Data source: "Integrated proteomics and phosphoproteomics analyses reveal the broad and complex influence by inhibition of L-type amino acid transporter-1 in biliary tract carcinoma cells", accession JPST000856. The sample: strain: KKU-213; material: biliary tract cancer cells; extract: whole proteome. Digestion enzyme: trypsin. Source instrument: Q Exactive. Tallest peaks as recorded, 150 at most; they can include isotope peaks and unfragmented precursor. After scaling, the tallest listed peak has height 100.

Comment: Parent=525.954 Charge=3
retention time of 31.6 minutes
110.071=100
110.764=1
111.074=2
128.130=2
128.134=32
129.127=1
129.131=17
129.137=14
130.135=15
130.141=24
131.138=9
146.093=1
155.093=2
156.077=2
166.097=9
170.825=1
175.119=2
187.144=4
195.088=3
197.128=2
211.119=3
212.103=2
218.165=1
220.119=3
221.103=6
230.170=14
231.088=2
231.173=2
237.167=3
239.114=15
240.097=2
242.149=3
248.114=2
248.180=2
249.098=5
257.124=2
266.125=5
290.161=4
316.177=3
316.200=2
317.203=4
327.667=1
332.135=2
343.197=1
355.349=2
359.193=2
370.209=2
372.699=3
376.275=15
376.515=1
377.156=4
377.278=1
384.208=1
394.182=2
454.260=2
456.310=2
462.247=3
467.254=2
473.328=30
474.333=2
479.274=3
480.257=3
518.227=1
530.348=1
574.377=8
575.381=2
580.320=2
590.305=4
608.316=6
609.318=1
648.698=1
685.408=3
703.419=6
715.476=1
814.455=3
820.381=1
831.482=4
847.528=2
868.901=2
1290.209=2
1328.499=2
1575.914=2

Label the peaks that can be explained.
376.275 -> y1, 473.328 -> y2, 237.167 -> y2++, 574.377 -> y3, 703.419 -> y4, 831.482 -> y5, 239.114 -> b2, 480.257 -> b4, 608.316 -> b5, 685.408 -> y4-H2O, 814.455 -> y5-NH3, 221.103 -> b2-H2O, 462.247 -> b4-H2O, 590.305 -> b5-H2O, 211.119 -> a2, 580.320 -> a5, 242.149 -> int. LQ, 257.124 -> int. QQ, 266.125 -> int. QH, 343.197 -> int. TLQ, 370.209 -> int. LQQ, 394.182 -> int. QQH, 110.071 -> imm(H), 230.170 -> cleaved tag, 128.130 -> reporter, 128.134 -> reporter, 129.127 -> reporter, 129.131 -> reporter, 129.137 -> reporter, 130.135 -> reporter, 130.141 -> reporter, 131.138 -> reporter, 111.074 -> imm(H) isotope, 231.173 -> cleaved tag isotope, 377.278 -> y1 isotope, 474.333 -> y2 isotope, 575.381 -> y3 isotope, 609.318 -> b5 isotope

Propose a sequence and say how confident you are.
HTLQQHQETPK[TMT6plex] (confident)

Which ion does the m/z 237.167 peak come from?
The ion y2++ gives the peak at m/z 237.167; it corresponds to the last 2 residues (PK), charge 2+.

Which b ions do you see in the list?
b2, b4 and b5.